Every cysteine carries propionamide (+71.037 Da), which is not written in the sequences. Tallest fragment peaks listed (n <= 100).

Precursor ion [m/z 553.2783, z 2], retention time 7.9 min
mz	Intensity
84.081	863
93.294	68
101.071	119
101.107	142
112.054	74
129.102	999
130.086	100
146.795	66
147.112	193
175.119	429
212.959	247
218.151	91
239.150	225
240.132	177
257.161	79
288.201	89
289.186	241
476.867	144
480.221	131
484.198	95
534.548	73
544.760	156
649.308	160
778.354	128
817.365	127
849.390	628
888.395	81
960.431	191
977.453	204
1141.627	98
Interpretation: KQAESASDAAK
P(correct): 0.99
Formula: C44H76N14O19 | Monoisotopic mass: 1104.5411 Da | Mass error: +0.8 ppm | Explained intensity: 78% | Cleavages seen: 7 of 10 | Taxon: Bos taurus | Order not fixed by the main ion series: S5-D8
Annotated peaks:
* 147.112 = y1
* 218.151 = y2
* 289.186 = y3
* 649.308 = y7
* 778.354 = y8
* 849.390 = y9
* 977.453 = y10
* 257.161 = b2
* 817.365 = b8
* 888.395 = b9
* 480.221 = b10^2+
* 129.102 = y1-H2O
* 130.086 = y1-NH3
* 960.431 = y10-NH3
* 239.150 = b2-H2O
* 240.132 = b2-NH3
* 101.107 = a1
* 544.760 = parent-NH3^2+
* 84.081 = immonium K-NH3
* 101.071 = immonium Q

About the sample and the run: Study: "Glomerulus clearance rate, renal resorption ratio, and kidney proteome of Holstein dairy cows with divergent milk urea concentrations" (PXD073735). The sample was sourced from Bos taurus. The sample: strain: German Holstein; material: kidney cortex and medulla; medium: total mixed ration, 15% crude protein. Enzymatic digestion was performed using trypsin. Data acquired on Q Exactive HF.